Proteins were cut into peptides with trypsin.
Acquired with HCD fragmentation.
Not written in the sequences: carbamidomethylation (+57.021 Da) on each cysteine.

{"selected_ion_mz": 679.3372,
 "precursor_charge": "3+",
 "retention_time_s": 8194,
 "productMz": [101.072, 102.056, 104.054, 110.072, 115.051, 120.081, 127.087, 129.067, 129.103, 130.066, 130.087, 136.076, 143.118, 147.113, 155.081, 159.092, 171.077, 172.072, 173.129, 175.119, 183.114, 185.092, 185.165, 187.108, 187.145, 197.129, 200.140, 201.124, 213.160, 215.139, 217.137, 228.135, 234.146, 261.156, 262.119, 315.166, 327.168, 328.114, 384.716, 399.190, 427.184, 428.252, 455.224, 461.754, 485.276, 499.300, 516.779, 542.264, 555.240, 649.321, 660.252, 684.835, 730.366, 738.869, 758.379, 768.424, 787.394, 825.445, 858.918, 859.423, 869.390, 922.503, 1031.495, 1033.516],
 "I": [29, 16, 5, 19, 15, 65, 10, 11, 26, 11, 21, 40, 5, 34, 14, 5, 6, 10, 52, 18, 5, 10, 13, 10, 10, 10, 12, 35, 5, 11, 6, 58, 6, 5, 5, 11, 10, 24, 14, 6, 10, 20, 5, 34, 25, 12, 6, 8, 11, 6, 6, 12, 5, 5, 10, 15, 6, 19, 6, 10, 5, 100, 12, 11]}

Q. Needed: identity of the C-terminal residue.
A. Lysine, K.

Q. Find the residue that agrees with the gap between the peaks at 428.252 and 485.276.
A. Measured gap 57.024 versus residue mass 57.021: a match to glycine (G).

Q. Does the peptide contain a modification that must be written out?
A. Yes, as follows: carbamylation on the N-terminus.

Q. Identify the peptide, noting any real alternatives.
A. (carb)-ALSGTSPDDVQPGPSVGPPSK
Confidence in the match: high

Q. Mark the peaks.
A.
ion	m/z
y1	147.113
y2	234.146
y4	428.252
y5	485.276
y8	768.424
y8²⁺	384.716
y9	825.445
y10	922.503
y10²⁺	461.754
y15²⁺	738.869
b1	115.051
b2	228.135
b3	315.166
y1-H2O	129.103
y1-NH3	130.087
y11-H2O²⁺	516.779
y15-NH3²⁺	730.366
b5-H2O	455.224
b6-H2O	542.264
a2	200.140
internal-PG-CO	127.087
internal-PG	155.081
internal-LS-CO	173.129
internal-LS-H2O	183.114
internal-SP	185.092
internal-SV	187.108
internal-LS	201.124
internal-PDD	328.114
internal-PDDV	427.184
internal-PDDVQ	555.240
imm Q	101.072

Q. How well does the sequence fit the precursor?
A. Compared with the calculated m/z (679.3359), the error amounts to +1.9 ppm.

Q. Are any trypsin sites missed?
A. Zero.

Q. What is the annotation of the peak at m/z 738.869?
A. The ion y15²⁺ gives the peak at m/z 738.869; it corresponds to the last 15 residues (PDDVQPGPSVGPPSK), charge 2+.